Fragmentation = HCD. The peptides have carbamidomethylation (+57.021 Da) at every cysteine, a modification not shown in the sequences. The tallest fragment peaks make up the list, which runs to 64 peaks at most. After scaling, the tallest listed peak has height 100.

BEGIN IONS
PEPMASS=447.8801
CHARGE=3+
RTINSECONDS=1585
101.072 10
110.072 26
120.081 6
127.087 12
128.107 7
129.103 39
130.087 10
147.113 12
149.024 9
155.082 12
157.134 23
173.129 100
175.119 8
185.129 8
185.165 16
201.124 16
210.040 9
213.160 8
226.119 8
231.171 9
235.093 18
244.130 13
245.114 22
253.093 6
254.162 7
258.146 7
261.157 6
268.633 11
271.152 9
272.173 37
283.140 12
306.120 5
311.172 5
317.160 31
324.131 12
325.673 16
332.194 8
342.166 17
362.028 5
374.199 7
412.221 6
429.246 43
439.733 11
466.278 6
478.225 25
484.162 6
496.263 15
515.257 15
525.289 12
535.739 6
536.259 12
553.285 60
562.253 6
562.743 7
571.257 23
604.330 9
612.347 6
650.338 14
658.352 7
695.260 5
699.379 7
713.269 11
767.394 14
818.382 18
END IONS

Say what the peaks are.
Q immonium: 101.072
H immonium: 110.072
y1-H2O+: 129.103
y1-NH3+: 130.087
y1+: 147.113
a2+: 173.129
b2+: 201.124
y2-NH3+: 258.146
int QPG: 283.140
int ADH: 324.131
y3+: 332.194
y4-NH3+: 412.221
y4+: 429.246
y8++: 478.225
int ADHC: 484.162
y9++: 535.739
y10-H2O++: 562.253
y10-NH3++: 562.743
y10++: 571.257
y6+: 658.352
y7+: 818.382

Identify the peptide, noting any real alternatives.
SLADHCTQPGQK
Confidence in the match: 99%

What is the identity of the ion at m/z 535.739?
At m/z 535.739 the ion is y9++, which denotes the last 9 residues (DHCTQPGQK), charge 2+.

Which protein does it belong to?
Kallikrein-8 (KLK8, O60259), residues 140 to 151.

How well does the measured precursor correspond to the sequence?
Against the calculated m/z of 447.8787, the error is +3.1 ppm.

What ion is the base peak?
mz=173.129; ion=a2+; description=the first 2 residues (SL), charge 1+, minus CO